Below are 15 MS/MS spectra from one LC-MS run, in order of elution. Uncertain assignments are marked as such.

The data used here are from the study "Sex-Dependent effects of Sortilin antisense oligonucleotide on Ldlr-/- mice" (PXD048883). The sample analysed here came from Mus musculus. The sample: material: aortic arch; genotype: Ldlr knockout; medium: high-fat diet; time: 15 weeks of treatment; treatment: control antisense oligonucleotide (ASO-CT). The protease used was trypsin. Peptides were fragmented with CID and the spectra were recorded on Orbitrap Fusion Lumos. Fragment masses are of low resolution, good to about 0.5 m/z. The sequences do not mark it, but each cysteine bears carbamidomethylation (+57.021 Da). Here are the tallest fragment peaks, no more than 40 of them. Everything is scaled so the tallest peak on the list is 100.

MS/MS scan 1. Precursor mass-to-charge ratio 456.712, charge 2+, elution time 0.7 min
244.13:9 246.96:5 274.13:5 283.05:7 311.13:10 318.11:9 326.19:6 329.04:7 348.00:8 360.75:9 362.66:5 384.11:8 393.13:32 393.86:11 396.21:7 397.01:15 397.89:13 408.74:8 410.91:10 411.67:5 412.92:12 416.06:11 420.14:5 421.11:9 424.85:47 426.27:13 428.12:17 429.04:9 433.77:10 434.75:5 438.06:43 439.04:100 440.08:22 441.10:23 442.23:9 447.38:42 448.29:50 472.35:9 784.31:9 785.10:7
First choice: not identified

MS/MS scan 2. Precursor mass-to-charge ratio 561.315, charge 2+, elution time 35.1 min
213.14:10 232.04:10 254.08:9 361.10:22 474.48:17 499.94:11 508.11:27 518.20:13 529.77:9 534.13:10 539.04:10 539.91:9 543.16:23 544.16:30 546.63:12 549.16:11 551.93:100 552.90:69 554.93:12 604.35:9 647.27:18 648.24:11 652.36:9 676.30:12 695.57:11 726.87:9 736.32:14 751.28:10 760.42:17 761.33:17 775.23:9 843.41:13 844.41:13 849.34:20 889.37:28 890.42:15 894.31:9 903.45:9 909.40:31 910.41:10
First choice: LVSAVVEYGGK (0.65)
Identified fragments:
b(2): 213.14
precursor-18^2: 551.93
y(6): 652.36
y(7): 751.28
b(8)-18: 843.41
y(9): 909.40
y(9) iso1: 910.41

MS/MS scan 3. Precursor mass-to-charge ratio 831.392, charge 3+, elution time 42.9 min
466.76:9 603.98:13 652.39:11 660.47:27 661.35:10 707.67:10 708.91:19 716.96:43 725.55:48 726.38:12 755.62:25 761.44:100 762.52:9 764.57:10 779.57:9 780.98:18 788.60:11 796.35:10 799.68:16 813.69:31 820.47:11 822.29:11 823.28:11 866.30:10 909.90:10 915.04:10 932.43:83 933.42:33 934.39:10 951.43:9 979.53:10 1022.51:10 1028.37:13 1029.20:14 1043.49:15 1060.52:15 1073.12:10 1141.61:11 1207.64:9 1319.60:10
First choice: VSTNSQM(+15.99)AGDAAGLLQPSEQTAGDK (0.60)
Identified fragments:
y(9)^2: 466.76
b(13)^2: 603.98
b(14)^2: 660.47
b(15)^2: 716.96
b(16)^2: 780.98
b(17)-18^2 or y(17)-18^2: 820.47
y(9): 932.43
y(9) iso1: 933.42
y(10): 1060.52
b(14): 1319.60

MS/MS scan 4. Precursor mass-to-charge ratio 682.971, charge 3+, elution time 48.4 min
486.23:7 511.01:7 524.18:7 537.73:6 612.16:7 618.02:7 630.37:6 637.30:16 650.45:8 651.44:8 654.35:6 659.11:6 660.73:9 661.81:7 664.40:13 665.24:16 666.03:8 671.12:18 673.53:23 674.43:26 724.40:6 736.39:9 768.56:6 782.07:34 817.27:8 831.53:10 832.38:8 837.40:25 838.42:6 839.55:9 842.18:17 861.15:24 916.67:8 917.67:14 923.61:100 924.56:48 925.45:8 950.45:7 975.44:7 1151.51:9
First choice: no peptide assigned

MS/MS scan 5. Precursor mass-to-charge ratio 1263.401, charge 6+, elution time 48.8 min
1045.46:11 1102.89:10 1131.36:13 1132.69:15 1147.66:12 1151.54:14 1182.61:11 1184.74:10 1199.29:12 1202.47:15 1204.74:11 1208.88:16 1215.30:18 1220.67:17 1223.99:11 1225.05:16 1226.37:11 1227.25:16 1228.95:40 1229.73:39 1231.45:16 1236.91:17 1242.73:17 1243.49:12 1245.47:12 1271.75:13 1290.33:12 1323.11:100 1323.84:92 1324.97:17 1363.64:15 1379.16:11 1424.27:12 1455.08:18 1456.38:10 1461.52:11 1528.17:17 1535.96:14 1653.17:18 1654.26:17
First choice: unidentified

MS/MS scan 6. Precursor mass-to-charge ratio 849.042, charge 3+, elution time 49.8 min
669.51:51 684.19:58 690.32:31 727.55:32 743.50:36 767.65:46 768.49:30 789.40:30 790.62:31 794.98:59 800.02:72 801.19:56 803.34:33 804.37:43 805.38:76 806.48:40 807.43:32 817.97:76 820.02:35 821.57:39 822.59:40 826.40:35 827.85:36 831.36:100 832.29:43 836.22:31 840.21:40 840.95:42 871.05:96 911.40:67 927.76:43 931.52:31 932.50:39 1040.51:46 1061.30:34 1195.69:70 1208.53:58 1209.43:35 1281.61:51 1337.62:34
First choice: MEGGSTEIGAQM(+15.99)PSLEGGLSTSDM(+15.99)K (0.80) / M(+15.99)EGGSTEIGAQMPSLEGGLSTSDM(+15.99)K (0.10)
The doubt is over which residue is modified.
Identified fragments under the best match:
y(13)^2: 669.51
y(6): 684.19
b(8): 805.38
b(8) iso1: 806.48
b(16)^2: 817.97
y(17)^2: 871.05
y(9): 911.40
y(18)^2: 927.76
b(19)^2: 931.52
y(10): 1040.51
b(12): 1208.53
b(12) iso1: 1209.43
y(13): 1337.62

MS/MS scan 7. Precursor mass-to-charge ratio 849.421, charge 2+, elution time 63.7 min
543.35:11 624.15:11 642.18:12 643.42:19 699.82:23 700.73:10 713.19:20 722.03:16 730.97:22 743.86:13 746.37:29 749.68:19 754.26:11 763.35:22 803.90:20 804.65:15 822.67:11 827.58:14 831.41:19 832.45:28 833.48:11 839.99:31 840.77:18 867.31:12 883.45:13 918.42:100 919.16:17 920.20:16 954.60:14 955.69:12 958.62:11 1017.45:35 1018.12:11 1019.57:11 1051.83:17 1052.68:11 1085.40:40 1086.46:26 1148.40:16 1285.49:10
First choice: WIIHADELLDESEK (0.90)
Identified fragments:
y(11)^2: 643.42
y(12)^2: 699.82
precursor-18^2: 839.99
y(10): 1148.40
y(11): 1285.49

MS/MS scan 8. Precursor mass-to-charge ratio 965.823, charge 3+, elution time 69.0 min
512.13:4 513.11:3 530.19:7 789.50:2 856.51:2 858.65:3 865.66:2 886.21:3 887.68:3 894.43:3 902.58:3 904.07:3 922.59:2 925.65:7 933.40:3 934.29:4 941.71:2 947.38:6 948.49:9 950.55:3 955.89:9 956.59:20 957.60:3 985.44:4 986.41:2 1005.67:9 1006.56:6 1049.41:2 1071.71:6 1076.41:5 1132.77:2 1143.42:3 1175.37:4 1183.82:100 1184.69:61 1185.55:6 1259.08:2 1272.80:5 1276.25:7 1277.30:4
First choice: DTQGQPQMVPVSGDLGEVTVSGLEPARK (0.60)
Identified fragments:
b(5)-18: 512.13
b(5): 530.19
y(19)^2: 955.89
y(9): 956.59
y(9) iso1: 957.60
b(9): 985.44
b(9) iso1: 986.41
y(20)^2: 1005.67
y(23)^2: 1183.82
y(25)^2: 1276.25

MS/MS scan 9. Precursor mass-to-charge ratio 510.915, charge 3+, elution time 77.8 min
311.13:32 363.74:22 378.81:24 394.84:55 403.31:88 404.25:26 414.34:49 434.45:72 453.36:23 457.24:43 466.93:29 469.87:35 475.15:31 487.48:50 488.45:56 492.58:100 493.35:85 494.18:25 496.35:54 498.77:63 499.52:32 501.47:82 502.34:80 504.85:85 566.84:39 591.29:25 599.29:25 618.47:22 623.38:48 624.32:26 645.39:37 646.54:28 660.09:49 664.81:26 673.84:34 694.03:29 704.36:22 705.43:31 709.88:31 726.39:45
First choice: unknown

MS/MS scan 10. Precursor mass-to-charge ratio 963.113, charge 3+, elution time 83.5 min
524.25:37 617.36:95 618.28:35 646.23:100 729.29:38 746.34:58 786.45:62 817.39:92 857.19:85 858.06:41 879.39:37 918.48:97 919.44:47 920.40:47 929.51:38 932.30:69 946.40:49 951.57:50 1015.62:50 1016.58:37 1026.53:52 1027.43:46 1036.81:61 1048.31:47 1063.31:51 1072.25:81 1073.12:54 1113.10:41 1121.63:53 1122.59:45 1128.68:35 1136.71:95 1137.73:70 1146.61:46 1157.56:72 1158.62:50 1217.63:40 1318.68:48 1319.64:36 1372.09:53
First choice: M(+15.99)GPSSAVPGDSMQLAITAGNEEGFFTTR (0.60)
Identified fragments:
y(4): 524.25
b(7): 646.23
y(7): 857.19
y(7) iso1: 858.06
b(20)^2: 951.57
y(21)^2: 1121.63
y(10): 1157.56
y(10) iso1: 1158.62

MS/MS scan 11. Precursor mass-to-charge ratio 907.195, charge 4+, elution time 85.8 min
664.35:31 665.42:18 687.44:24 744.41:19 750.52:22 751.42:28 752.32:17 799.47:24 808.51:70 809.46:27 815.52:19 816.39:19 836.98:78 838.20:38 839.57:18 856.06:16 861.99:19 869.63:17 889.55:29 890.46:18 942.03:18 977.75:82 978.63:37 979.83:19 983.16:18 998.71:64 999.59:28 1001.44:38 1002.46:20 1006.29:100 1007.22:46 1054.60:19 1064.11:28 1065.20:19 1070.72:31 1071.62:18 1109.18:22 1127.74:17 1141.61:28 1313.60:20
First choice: KLDDQSEDEALELEGPLIMPGSGSIYSSPGLYSK (0.90)
Identified fragments:
y(6): 664.35
y(6) iso1: 665.42
b(12)^2 or b(6): 687.44
y(15)^2: 750.52
y(7): 751.42
y(7) iso1: 752.32
b(14)^2: 808.51
b(15)^2: 836.98
b(17)^2: 942.03
y(19)^2: 977.75
b(18)^2: 998.71
y(9): 1001.44
y(9) iso1: 1002.46
y(20)^2: 1006.29
b(19)^2: 1064.11
y(21)^2: 1070.72
b(25)^2: 1313.60

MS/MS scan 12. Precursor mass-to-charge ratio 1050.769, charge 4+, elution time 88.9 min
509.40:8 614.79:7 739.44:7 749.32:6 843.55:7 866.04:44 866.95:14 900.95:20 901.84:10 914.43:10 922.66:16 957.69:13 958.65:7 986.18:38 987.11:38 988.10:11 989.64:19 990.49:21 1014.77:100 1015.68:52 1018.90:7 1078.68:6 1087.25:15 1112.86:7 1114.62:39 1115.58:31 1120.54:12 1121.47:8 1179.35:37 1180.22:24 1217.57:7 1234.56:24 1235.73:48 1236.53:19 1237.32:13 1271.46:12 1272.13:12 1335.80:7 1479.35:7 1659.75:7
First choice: IFLM(+15.99)DLNEQNPEAQALEISGGLDQESLNPHGISTFIDK (0.90)
Identified fragments:
y(9)^2: 509.40
y(11)^2: 614.79
b(6): 749.32
y(15)^2: 843.55
b(15)^2: 866.04
y(16)^2: 900.95
y(26)^3: 914.43
b(16)^2: 922.66
y(17)^2: 957.69
y(18)^2: 986.18
b(17)^2: 987.11
y(28)^3: 989.64
y(19)^2: 1014.77
b(19)^2: 1087.25
y(10): 1114.62
b(9): 1120.54
b(9) iso1: 1121.47
y(22)^2: 1179.35
b(10)-17: 1217.57
b(10): 1234.56
y(23)^2: 1235.73
y(24)^2: 1271.46
b(14): 1659.75

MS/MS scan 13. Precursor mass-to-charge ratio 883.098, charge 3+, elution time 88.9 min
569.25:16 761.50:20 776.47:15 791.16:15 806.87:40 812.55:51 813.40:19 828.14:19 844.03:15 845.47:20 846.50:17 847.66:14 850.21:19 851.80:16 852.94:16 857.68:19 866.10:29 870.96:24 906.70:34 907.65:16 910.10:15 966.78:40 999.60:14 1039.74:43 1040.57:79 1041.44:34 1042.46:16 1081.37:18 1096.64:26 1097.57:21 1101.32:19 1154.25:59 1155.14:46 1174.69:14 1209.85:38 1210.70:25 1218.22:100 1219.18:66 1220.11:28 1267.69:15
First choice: IVQDIFNYIYSM(+15.99)DENLEFHIK (0.90)
Identified fragments:
b(5): 569.25
y(19)^3 or b(7)-18: 812.55
y(13)^2: 828.14
y(15)^2: 966.78
y(16)^2: 1039.74
y(17)^2: 1096.64
y(18)^2: 1154.25
y(19)^2: 1218.22
y(20)^2: 1267.69

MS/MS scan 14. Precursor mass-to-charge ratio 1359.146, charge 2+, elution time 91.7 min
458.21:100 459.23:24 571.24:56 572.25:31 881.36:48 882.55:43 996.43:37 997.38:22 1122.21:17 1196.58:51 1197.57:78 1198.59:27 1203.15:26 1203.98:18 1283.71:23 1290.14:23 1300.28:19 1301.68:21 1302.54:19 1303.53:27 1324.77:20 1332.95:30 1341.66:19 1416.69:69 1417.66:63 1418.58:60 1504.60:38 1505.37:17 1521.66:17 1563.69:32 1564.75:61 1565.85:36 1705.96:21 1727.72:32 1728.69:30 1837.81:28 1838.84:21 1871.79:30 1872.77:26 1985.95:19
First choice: LTVYSGPEGSYFGYSLDFYIPDAR (0.90)
Identified fragments:
y(4): 458.21
y(5): 571.24
y(7): 881.36
y(8): 996.43
y(8) iso1: 997.38
y(10): 1196.58
b(12): 1301.68
b(12) iso1: 1302.54
y(11)-18: 1341.66
y(12): 1416.69
y(12) iso1: 1417.66
b(14): 1521.66
y(13): 1563.69

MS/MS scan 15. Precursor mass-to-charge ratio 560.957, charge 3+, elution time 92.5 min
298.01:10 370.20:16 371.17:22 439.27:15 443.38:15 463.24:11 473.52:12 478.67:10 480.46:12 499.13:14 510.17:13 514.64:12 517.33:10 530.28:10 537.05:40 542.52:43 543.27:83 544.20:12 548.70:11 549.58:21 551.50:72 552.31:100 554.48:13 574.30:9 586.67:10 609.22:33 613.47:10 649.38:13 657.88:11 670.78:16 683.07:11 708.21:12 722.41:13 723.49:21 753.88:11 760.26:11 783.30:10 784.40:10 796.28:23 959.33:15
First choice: M(+15.99)STYLLAYIVSEFK (0.99)
Identified fragments:
y(7)^2: 443.38
y(8)^2: 478.67
b(8)^2: 480.46
b(4): 499.13
y(4): 510.17
b(9)^2: 537.05
y(5): 609.22
y(6): 722.41
b(7): 796.28
b(8): 959.33